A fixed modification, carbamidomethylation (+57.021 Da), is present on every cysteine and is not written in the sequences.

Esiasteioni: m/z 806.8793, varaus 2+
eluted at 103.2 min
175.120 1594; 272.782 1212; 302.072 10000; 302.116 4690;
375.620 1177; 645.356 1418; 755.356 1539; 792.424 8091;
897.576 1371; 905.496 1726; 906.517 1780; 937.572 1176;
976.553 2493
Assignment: GTSEDM[+15.9949]AIFEDLIR - highly likely
Monoisotopic mass: 1611.7450 Da | Precursor error: -0.6 ppm | Backbone bonds with an ion: 5 of 13 | Protein: Glycosyl transferase family 1 (BSQ49_11090, A0A3S6QRE8) | Taxon: Liquorilactobacillus hordei | Observed mass: 1611.744 Da
Annotation:
| m/z | ion |
|---|---|
| 175.120 | y1 |
| 645.356 | y5 |
| 792.424 | y6 |
| 905.496 | y7 |
| 976.553 | y8 |

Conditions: Experimental condition: organism: Liquorilactobacillus hordei; strain: TMW 1.1822; material: whole culture cells; treatment: none (single culture); time: 10 hour; medium: water kefir medium. Proteins were proteolysed with trypsin. Measured on Q Exactive HF (HCD).